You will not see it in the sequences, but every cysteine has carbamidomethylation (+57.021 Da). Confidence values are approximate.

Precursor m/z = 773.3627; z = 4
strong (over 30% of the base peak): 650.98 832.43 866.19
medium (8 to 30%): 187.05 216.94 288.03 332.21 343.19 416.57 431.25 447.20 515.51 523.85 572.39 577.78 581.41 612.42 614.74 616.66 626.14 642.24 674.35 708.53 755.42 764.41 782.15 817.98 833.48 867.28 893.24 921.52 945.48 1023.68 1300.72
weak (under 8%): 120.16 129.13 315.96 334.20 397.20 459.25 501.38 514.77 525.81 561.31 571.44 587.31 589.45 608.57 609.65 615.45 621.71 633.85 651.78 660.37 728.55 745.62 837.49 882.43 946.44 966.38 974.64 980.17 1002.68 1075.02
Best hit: RVMADGSDLTDAQPAFDPQTHEPMVSFK
Match probability: 90%
Other possibilities: none
Mods: none; Monoisotopic mass: 3089.4223 Da; Precursor error: -0.2 ppm; Explained intensity: 43%; Cleavages seen: 11 of 27; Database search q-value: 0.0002; Protein: Protein translocase subunit SecD (secD, A0A1S1P3C0); Position in protein: 253-280; Species: Methylorubrum extorquens; Order not shown by the fragments: R1-G6, S7-D8, A12-Q13, P14-A15, F16-D17, P18-T20, P23-K28
Annotated peaks:
120.16 imm. F
315.96 b6^2
523.85 b10^2
577.78 y15^3
581.41 b11^2
612.42 b6-H2O
650.98 y11^2
708.53 y6
782.15 y13^2
832.43 b8
833.48 b8+i
837.49 y7
866.19 y15^2
945.48 b9
946.44 b9+i
974.64 y8
1300.72 y11

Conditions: This one is from Methylorubrum extorquens PA1. Recorded for this sample: strain: PA1; material: bacterial cells. The digestion used trypsin. These are HCD spectra acquired on Orbitrap Fusion. The fragment scans are low resolution (about ±0.5 m/z).